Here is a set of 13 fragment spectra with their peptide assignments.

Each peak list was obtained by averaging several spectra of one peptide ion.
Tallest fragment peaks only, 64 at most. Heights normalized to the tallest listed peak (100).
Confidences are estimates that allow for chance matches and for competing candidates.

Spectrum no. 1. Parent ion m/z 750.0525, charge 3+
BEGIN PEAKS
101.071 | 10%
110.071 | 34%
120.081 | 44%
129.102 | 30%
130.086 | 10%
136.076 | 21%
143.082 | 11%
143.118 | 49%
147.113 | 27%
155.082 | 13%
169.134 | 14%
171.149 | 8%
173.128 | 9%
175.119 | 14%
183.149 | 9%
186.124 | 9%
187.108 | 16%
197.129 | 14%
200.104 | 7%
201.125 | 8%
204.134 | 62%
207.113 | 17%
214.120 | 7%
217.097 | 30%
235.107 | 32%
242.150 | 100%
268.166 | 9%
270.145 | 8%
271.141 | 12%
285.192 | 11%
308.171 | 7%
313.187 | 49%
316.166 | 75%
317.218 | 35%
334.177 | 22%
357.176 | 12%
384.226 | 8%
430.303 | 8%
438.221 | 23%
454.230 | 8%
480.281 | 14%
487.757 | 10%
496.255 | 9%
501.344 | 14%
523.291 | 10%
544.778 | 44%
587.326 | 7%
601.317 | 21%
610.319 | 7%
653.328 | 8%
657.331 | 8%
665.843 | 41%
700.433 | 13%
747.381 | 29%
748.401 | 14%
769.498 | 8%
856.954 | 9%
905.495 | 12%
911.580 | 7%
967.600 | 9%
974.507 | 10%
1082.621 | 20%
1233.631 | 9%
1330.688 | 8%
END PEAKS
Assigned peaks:
* 147.113 = y1
* 204.134 = y2
* 317.218 = y3
* 480.281 = y4
* 235.107 = b2
* 334.177 = b3
* 129.102 = y1-H2O
* 130.086 = y1-NH3
* 186.124 = y2-H2O
* 187.108 = y2-NH3
* 523.291 = y9-H2O^2
* 217.097 = b2-H2O
* 316.166 = b3-H2O
* 207.113 = a2
* 357.176 = NLE internal
* 101.071 = immonium Q
* 110.071 = immonium H
* 120.081 = immonium F
* 136.076 = immonium Y
Assignment: FSVVPSGTGICHQVNLEYLGK (high)
Explained intensity: 41%

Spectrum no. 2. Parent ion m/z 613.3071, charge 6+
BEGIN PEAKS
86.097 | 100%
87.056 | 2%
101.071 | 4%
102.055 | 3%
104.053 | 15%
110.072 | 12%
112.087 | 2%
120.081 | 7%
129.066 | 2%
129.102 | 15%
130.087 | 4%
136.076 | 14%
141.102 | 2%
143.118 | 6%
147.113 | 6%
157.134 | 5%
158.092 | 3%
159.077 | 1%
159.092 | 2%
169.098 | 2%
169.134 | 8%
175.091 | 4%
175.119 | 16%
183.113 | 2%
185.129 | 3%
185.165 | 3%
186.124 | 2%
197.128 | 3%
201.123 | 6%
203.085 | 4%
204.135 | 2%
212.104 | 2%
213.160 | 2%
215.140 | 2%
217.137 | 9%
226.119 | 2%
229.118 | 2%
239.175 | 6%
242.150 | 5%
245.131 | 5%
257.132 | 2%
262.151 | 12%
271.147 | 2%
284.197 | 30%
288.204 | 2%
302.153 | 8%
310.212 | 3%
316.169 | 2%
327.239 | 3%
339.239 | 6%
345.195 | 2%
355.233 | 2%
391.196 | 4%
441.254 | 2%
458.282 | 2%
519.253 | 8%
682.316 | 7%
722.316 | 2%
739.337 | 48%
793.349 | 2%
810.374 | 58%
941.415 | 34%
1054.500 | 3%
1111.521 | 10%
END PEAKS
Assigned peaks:
* 175.119 = y1
* 262.151 = y2
* 391.196 = y3
* 519.253 = y4
* 682.316 = y5
* 739.337 = y6
* 810.374 = y7
* 941.415 = y8
* 1054.500 = y9
* 1111.521 = y10
* 158.092 = y1-NH3
* 722.316 = y6-NH3
* 793.349 = y7-NH3
* 129.066 = AG internal
* 175.091 = MA-CO internal
* 186.124 = KG internal
* 201.123 = DL-CO internal
* 203.085 = MA internal
* 212.104 = PN internal
* 217.137 = LM-CO internal
* 229.118 = DL internal
* 245.131 = LM internal
* 284.197 = LGL internal
* 302.153 = GLM internal
* 316.169 = LMA internal
* 86.097 = immonium L/I
* 87.056 = immonium N
* 101.071 = immonium Q
* 102.055 = immonium E
* 104.053 = immonium M
* 112.087 = immonium R-NH3
* 120.081 = immonium F
* 136.076 = immonium Y
* 159.092 = immonium W
Assignment: YANEFDLNIKGWLLNEPNYRLGLMAGYQESR (high)
Explained intensity: 79% | Protein: Protease 7 (ompT, P09169) | Residues: 128-158

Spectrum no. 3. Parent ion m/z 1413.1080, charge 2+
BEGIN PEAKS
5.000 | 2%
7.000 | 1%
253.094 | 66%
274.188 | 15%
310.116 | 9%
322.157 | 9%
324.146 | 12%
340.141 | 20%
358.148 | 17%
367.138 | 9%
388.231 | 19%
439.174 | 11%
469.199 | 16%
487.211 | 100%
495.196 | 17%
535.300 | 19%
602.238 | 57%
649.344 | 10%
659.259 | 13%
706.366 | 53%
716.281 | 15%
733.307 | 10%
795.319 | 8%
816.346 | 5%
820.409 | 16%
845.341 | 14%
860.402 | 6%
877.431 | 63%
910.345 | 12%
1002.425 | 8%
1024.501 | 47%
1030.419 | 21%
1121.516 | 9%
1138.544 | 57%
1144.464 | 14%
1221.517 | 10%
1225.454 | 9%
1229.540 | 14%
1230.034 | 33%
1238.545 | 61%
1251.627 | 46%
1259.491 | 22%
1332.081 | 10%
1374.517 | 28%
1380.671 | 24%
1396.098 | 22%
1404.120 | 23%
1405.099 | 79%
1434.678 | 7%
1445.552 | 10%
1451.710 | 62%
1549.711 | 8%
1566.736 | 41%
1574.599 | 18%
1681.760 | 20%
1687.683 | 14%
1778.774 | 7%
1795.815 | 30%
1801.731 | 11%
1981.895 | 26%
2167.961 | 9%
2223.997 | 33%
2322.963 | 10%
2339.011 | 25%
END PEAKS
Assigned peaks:
* 274.188 = y2
* 388.231 = y3
* 535.300 = y4
* 649.344 = y5
* 706.366 = y6
* 820.409 = y7
* 877.431 = y8
* 1024.501 = y9
* 1138.544 = y10
* 1251.627 = y11
* 1380.671 = y12
* 1451.710 = y13
* 1566.736 = y14
* 1681.760 = y15
* 1795.815 = y16
* 1981.895 = y17
* 2223.997 = y20
* 2339.011 = y21
* 1238.545 = y22^2
* 487.211 = b3
* 602.238 = b4
* 659.259 = b5
* 716.281 = b6
* 1030.419 = b8
* 1144.464 = b9
* 1259.491 = b10
* 1374.517 = b11
* 1445.552 = b12
* 1574.599 = b13
* 1687.683 = b14
* 1801.731 = b15
* 860.402 = y8-NH3
* 1121.516 = y10-NH3
* 1434.678 = y13-NH3
* 1549.711 = y14-NH3
* 1778.774 = y16-NH3
* 1229.540 = y22-H2O^2
* 1230.034 = y22-NH3^2
* 469.199 = b3-H2O
* 322.157 = a2
* 1002.425 = a8
* 1404.120 = prec-H2O^2
* 253.094 = HD internal
* 310.116 = HDG internal
* 324.146 = WH internal
* 367.138 = HDGG internal
* 439.174 = WHD internal
Assignment: YWHDGGQWNDDAELNFGNGNFNVR (very high)
Explained intensity: 83% | Protein: Nucleoside-specific channel-forming protein Tsx (tsx, P0A927) | Residues: 257-280

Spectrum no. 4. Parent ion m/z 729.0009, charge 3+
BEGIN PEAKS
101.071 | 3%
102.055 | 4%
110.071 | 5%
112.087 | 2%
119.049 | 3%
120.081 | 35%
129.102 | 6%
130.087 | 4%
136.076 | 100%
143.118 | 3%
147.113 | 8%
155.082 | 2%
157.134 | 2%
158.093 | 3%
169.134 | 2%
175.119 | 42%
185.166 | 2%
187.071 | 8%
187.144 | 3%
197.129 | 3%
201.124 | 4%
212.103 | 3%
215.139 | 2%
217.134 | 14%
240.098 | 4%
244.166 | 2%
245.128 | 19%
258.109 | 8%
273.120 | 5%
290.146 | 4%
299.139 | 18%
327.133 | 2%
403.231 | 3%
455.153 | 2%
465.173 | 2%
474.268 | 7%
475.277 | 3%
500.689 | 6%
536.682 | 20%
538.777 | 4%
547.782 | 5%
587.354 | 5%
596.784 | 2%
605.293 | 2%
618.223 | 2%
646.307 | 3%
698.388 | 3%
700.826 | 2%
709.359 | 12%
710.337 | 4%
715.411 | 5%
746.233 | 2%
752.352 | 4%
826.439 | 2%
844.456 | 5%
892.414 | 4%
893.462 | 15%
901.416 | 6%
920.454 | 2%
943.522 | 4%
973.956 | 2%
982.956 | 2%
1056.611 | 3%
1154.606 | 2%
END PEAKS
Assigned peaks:
* 175.119 = y1
* 290.146 = y2
* 403.231 = y3
* 474.268 = y4
* 587.354 = y5
* 715.411 = y6
* 844.456 = y7
* 943.522 = y8
* 1056.611 = y9
* 901.416 = y15^2
* 327.133 = b2
* 158.093 = y1-NH3
* 273.120 = y2-NH3
* 698.388 = y6-NH3
* 826.439 = y7-H2O
* 892.414 = y15-H2O^2
* 299.139 = a2
* 240.098 = EQ-H2O internal
* 258.109 = EQ internal
* 101.071 = immonium Q
* 102.055 = immonium E
* 112.087 = immonium R-NH3
* 136.076 = immonium Y
* 475.277 = y4+i
Assignment: YYGGC[+57.0215]EYVDIVEQLAIDR, carrying a sodium ion in place of a proton (+21.982 Da) at an undetermined site (very high)
Protein: Serine hydroxymethyltransferase (glyA, P0A825) | Residues: 64-81

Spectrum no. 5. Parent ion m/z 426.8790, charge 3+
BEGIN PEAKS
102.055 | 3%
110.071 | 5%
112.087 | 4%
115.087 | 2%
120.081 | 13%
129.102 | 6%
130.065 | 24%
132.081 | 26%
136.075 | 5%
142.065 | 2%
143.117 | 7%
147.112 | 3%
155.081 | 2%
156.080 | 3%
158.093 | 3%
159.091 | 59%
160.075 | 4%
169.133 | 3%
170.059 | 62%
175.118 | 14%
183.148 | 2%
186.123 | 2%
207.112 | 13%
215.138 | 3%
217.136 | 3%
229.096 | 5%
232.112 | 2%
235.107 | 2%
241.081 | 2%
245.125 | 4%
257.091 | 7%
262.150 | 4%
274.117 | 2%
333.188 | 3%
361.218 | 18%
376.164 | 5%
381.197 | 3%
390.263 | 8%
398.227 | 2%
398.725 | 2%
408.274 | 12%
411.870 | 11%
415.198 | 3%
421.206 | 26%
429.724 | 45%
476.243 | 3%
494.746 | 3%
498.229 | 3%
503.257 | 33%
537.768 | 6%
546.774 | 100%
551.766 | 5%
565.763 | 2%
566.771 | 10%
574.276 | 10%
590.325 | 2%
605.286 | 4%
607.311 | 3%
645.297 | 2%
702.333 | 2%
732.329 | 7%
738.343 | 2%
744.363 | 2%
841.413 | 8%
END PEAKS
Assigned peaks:
* 175.118 = y1
* 262.150 = y2
* 361.218 = y3
* 476.243 = y4
* 605.286 = y5
* 381.197 = y6^2
* 429.724 = y7^2
* 503.257 = y8^2
* 546.774 = y9^2
* 274.117 = b2
* 158.093 = y1-NH3
* 245.125 = y2-NH3
* 744.363 = y6-NH3
* 841.413 = y7-NH3
* 494.746 = y8-NH3^2
* 537.768 = y9-H2O^2
* 421.206 = prec-NH3^3
* 207.112 = SF-CO internal
* 235.107 = SF internal
* 498.229 = PRED internal
* 102.055 = immonium E
* 112.087 = immonium R-NH3
* 120.081 = immonium F
* 159.091 = immonium W
Assignment: WSFPREDVSR (very high)
Explained intensity: 58% | Protein: 5-methyltetrahydropteroyltriglutamate--homocysteine methyltransferase (metE, P25665) | Residues: 561-570

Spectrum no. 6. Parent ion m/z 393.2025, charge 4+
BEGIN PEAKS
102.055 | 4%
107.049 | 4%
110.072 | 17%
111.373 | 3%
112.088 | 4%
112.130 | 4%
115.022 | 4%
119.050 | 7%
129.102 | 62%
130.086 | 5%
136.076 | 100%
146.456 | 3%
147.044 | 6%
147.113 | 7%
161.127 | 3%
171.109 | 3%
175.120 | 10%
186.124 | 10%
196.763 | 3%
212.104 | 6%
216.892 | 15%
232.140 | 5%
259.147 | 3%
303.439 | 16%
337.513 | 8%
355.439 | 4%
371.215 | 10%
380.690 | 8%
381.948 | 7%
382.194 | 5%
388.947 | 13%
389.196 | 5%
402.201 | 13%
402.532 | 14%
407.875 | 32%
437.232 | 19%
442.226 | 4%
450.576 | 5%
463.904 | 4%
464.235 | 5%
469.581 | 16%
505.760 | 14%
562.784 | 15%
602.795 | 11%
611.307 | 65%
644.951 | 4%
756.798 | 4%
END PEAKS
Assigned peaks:
* 175.120 = y1
* 232.140 = y2
* 259.147 = y4^2
* 380.690 = y6^2
* 437.232 = y7^2
* 505.760 = y8^2
* 337.513 = y8^3
* 562.784 = y9^2
* 611.307 = y10^2
* 407.875 = y10^3
* 450.576 = y11^3
* 469.581 = y12^3
* 602.795 = y10-NH3^2
* 388.947 = prec-NH3^4
* 186.124 = GK internal
* 212.104 = PN internal
* 102.055 = immonium E
* 110.072 = immonium H
* 112.088 = immonium R-NH3
* 136.076 = immonium Y
* 389.196 = prec-NH3^4+i
Assignment: YGKPNHLNEREGR (very high)
Explained intensity: 63% | Protein: Bifunctional glutamine synthetase adenylyltransferase/adenylyl-removing enzyme (glnE, P30870) | Residues: 669-681

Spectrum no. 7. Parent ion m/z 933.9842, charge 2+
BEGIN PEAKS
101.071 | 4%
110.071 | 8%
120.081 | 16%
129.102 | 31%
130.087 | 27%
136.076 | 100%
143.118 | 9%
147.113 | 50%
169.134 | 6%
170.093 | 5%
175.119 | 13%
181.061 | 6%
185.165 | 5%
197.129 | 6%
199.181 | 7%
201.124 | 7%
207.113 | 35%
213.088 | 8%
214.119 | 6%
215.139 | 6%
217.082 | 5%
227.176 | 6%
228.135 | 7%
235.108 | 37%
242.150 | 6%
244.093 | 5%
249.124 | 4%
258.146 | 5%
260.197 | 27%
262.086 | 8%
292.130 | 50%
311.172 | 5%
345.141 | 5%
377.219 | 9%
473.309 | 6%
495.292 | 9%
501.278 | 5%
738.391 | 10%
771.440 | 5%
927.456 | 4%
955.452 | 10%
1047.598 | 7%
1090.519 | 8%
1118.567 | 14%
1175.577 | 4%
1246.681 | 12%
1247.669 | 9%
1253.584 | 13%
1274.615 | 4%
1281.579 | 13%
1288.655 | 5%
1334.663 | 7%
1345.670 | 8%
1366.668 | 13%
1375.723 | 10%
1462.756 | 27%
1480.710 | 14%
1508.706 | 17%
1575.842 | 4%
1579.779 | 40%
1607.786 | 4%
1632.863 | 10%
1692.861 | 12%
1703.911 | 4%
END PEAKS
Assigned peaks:
* 147.113 = y1
* 260.197 = y2
* 473.309 = y5
* 1375.723 = y12
* 1462.756 = y13
* 1575.842 = y14
* 1632.863 = y15
* 1703.911 = y16
* 235.108 = b2
* 292.130 = b3
* 955.452 = b9
* 1281.579 = b11
* 1508.706 = b14
* 1607.786 = b15
* 129.102 = y1-H2O
* 130.087 = y1-NH3
* 207.113 = a2
* 927.456 = a9
* 1253.584 = a11
* 1480.710 = a14
* 1579.779 = a15
* 201.124 = LS internal
* 214.119 = GGV internal
* 228.135 = IGG internal
* 242.150 = AGL internal
* 258.146 = GLS internal
* 101.071 = immonium Q
* 136.076 = immonium Y
Assignment: YAGLSEQALYYIGGVIK, carrying a sodium ion in place of a proton (+21.982 Da) at an undetermined site (very high)
Protein: Glutamine synthetase (glnA, P0A9C5) | Residues: 288-304

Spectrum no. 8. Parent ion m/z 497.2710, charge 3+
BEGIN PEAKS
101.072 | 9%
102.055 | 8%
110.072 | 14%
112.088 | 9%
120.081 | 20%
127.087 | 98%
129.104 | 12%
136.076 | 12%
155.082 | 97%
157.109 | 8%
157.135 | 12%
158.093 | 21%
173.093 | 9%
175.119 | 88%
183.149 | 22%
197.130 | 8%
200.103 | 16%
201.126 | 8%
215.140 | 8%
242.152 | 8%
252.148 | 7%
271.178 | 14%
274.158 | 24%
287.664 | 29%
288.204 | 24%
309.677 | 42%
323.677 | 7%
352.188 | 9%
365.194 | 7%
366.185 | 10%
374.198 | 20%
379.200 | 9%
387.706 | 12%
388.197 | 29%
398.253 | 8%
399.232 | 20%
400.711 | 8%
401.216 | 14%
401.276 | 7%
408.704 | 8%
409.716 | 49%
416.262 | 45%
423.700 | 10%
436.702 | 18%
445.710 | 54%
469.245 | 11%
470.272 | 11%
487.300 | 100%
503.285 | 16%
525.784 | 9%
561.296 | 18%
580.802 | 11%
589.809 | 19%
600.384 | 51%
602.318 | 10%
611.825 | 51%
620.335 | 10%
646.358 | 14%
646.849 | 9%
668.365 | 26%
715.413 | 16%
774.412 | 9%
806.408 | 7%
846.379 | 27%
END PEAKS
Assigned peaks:
* 175.119 = y1
* 288.204 = y2
* 416.262 = y3
* 487.300 = y4
* 600.384 = y5
* 715.413 = y6
* 469.245 = y8^2
* 525.784 = y9^2
* 561.296 = y10^2
* 611.825 = y11^2
* 668.365 = y12^2
* 155.082 = b2
* 157.109 = y1-H2O
* 158.093 = y1-NH3
* 271.178 = y2-NH3
* 398.253 = y3-H2O
* 399.232 = y3-NH3
* 470.272 = y4-NH3
* 127.087 = a2
* 173.093 = TA internal
* 197.130 = IT-H2O internal
* 200.103 = AQ internal
* 215.140 = IT internal
* 242.152 = QL internal
* 101.072 = immonium Q
* 112.088 = immonium R-NH3
Assignment: GPITALAEDLAQLR plus a sodium ion in place of a proton (+21.982 Da), site not determined (very high)
Protein: Iron uptake system component EfeO (efeO, P0AB24) | Residues: 356-369

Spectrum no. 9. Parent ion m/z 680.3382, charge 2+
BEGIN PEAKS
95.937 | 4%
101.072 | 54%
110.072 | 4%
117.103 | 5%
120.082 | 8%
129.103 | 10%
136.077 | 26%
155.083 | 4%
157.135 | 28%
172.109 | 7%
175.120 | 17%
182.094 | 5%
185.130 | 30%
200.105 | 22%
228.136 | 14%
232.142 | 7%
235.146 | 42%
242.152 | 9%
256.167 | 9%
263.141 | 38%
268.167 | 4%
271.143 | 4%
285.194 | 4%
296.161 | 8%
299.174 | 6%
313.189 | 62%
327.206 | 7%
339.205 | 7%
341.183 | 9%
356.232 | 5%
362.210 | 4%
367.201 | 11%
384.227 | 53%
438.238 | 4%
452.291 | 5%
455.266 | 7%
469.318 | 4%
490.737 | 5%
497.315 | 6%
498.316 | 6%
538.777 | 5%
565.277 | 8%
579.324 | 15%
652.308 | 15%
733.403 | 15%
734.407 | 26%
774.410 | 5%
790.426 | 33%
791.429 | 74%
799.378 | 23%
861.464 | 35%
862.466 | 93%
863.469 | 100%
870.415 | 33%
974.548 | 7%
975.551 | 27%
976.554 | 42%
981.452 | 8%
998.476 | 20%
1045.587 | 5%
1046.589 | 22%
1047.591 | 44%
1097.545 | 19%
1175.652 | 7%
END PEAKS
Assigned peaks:
* 175.120 = y1
* 232.142 = y2
* 565.277 = y5
* 652.308 = y6
* 799.378 = y7
* 870.415 = y8
* 998.476 = y9
* 1097.545 = y10
* 263.141 = b2
* 362.210 = b3
* 490.737 = y9-H2O^2
* 235.146 = a2
* 299.174 = VQA internal
* 327.206 = VVQ internal
* 101.072 = immonium Q
* 120.082 = immonium F
* 136.077 = immonium Y
Assignment: YVVQAFSGFEGR (very high)
Explained intensity: 27% | Protein: Transcription termination/antitermination protein NusG (nusG, P0AFG0) | Residues: 10-21

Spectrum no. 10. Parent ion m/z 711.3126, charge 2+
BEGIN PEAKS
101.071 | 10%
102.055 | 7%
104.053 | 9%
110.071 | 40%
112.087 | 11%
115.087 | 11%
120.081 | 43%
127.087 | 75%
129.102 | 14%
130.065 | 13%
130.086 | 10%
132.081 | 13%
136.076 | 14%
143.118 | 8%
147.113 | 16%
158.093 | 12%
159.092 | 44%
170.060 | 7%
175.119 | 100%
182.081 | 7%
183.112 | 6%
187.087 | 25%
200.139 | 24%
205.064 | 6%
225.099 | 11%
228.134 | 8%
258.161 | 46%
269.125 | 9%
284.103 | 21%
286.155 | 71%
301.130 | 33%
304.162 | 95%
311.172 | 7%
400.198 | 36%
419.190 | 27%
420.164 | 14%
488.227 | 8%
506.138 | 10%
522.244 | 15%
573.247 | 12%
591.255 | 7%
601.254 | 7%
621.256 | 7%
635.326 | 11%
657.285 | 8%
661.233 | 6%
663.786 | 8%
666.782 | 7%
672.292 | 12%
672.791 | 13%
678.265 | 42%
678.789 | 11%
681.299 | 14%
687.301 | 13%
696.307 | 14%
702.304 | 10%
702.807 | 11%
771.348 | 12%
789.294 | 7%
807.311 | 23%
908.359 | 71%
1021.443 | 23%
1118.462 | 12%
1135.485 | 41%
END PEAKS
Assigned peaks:
* 175.119 = y1
* 304.162 = y2
* 419.190 = y3
* 678.265 = y6
* 807.311 = y7
* 908.359 = y8
* 1021.443 = y9
* 286.155 = b2
* 1118.462 = b10
* 158.093 = y1-NH3
* 789.294 = y7-H2O
* 258.161 = a2
* 702.304 = prec-H2O^2
* 102.055 = immonium E
* 112.087 = immonium R-NH3
* 159.092 = immonium W
* 702.807 = prec-H2O^2+i
Assignment: VWN[+0.9840]ITEGSDDER (very high)
Explained intensity: 46% | Protein: NADPH-dependent aldehyde reductase YqhD (yqhD, Q46856) | Residues: 311-322

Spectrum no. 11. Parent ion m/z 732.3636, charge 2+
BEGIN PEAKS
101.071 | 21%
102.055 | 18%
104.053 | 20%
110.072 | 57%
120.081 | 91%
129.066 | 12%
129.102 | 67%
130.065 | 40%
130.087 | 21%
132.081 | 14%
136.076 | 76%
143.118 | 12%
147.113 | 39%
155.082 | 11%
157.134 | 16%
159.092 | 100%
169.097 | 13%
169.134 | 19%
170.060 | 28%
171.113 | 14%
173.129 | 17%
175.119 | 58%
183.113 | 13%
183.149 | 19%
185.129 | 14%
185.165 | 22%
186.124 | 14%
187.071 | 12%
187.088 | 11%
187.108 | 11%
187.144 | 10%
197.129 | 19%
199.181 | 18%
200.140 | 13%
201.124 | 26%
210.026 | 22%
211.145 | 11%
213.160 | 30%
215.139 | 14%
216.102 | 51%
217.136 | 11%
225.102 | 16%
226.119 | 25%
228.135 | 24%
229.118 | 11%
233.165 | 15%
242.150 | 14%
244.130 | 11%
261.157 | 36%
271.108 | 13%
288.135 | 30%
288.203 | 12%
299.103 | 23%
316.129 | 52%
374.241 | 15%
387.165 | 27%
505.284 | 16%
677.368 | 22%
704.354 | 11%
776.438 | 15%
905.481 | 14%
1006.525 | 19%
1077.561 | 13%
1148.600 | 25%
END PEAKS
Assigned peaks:
* 147.113 = y1
* 261.157 = y2
* 374.241 = y3
* 505.284 = y4
* 677.368 = y6
* 776.438 = y7
* 905.481 = y8
* 1006.525 = y9
* 1077.561 = y10
* 1148.600 = y11
* 316.129 = b2
* 387.165 = b3
* 129.102 = y1-H2O
* 130.087 = y1-NH3
* 244.130 = y2-NH3
* 288.135 = a2
* 102.055 = immonium E
* 104.053 = immonium M
* 159.092 = immonium W
Assignment: WEAATEVTAMINK (very high)
Explained intensity: 36% | Protein: N-succinylglutamate 5-semialdehyde dehydrogenase (astD, P76217) | Residues: 92-104

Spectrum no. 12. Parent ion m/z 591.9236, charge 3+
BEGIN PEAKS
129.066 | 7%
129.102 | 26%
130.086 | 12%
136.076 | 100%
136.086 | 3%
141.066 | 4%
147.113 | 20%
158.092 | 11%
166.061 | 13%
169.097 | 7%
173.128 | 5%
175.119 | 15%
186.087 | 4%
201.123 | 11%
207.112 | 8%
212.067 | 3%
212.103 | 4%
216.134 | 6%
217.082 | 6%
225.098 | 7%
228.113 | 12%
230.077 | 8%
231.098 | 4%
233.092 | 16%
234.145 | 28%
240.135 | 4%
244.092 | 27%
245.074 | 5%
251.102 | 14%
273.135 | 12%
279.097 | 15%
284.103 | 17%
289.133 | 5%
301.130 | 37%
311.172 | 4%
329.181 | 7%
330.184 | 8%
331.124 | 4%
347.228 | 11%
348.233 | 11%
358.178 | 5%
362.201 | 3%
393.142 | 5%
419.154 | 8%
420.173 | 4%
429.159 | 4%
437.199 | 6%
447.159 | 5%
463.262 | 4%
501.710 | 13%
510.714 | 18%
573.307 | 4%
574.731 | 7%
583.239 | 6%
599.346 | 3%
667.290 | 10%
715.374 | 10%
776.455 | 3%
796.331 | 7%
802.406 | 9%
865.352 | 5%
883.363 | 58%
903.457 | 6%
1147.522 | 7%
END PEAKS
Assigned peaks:
* 147.113 = y1
* 347.228 = y3
* 715.374 = y7
* 802.406 = y8
* 903.457 = y9
* 1147.522 = y11
* 279.097 = b2
* 393.142 = b3
* 129.102 = y1-H2O
* 130.086 = y1-NH3
* 447.159 = b4-NH3
* 251.102 = a2
* 136.076 = immonium Y
Assignment: YDNAYDETSGSSHTVK (very high)
Explained intensity: 33%

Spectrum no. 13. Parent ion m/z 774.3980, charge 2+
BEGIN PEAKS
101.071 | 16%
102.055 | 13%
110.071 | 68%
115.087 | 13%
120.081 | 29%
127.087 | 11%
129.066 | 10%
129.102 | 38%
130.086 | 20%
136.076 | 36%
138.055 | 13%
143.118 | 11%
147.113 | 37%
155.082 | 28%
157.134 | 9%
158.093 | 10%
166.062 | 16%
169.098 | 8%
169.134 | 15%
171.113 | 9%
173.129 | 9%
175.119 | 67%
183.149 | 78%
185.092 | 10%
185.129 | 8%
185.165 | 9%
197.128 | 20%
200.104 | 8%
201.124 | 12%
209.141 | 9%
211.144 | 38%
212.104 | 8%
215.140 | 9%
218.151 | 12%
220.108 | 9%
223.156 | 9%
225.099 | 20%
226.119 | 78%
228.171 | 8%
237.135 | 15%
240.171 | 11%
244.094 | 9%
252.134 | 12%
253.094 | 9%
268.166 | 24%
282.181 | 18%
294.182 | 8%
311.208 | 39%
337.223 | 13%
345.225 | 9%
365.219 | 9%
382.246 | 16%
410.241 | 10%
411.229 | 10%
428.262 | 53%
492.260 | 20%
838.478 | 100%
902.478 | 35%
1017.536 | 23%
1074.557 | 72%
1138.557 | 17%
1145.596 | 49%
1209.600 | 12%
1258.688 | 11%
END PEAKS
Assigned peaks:
* 175.119 = y1
* 345.225 = y3
* 492.260 = y4
* 902.478 = y8
* 1138.557 = y10
* 1209.600 = y11
* 129.066 = b2
* 226.119 = b3
* 410.241 = b5
* 158.093 = y1-NH3
* 428.262 = y4-CH4SO
* 838.478 = y8-CH4SO
* 1017.536 = y9-CH4SO
* 1074.557 = y10-CH4SO
* 1145.596 = y11-CH4SO
* 1258.688 = y12-CH4SO
* 101.071 = a2
* 382.246 = a5
* 268.166 = GPL internal
* 282.181 = PLA internal
* 411.229 = PVVD internal
* 136.076 = immonium Y
Assignment: AGPLAGY[+15.9949]PVVDM[+15.9949]GIR (very high)
Explained intensity: 49% | Protein: Elongation factor G (fusA, P0A6M8) | Residues: 563-577

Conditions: Species: Escherichia coli. The data were collected using HCD fragmentation.